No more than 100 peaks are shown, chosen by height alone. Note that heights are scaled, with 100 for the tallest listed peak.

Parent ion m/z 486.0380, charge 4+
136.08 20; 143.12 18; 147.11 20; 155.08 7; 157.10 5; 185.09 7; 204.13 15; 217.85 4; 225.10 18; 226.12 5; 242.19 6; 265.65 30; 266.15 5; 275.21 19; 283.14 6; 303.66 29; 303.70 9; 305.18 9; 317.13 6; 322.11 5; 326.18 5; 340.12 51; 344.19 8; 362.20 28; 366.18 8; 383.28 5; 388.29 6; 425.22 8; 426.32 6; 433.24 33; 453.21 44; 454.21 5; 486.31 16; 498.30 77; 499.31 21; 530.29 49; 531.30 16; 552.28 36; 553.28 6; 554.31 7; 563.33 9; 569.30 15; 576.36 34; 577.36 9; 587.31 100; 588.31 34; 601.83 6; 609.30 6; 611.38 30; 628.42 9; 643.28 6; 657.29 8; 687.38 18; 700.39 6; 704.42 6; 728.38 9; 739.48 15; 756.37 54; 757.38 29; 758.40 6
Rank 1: RLLDIKPSSNLQGMIKK, 0.99
Modifications: none | Formula: C85H153N25O24S | Mass error: -0.6 ppm | Bonds covered: 9 of 16 | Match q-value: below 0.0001 | Precursor neutral mass: 1940.123 Da
Ions assigned: 498.30 (b4), 576.36 (y5), 611.38 (b5), 499.31 (b4+i), 147.11 (y1), 275.21 (y2), 687.38 (y6-NH3), 739.48 (b6), 577.36 (y5+i), 344.19 (y6-NH3²⁺), 554.31 (b10-NH3²⁺), 388.29 (y3), 601.83 (y11²⁺), 704.42 (y6), 317.13 (int QGM), 383.28 (b3)
Further peaks fit a co-eluting peptide: SHDIVFGIGPAGTGK (3+, m/z 485.92): 204.13 (y2), 225.10 (b2), 305.18 (y3), 340.12 (b3), 362.20 (y4), 433.24 (y5), 453.21 (b4), 530.29 (y6), 552.28 (b5), 587.31 (y7), 756.37 (b7)

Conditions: Sample from Streptococcus mutans serotype C. Sample details: material: cytoplasmic membrane; medium: Terleckyj defined medium; genotype: wild type. Cleaved with trypsin. Instrument = Q Exactive HF.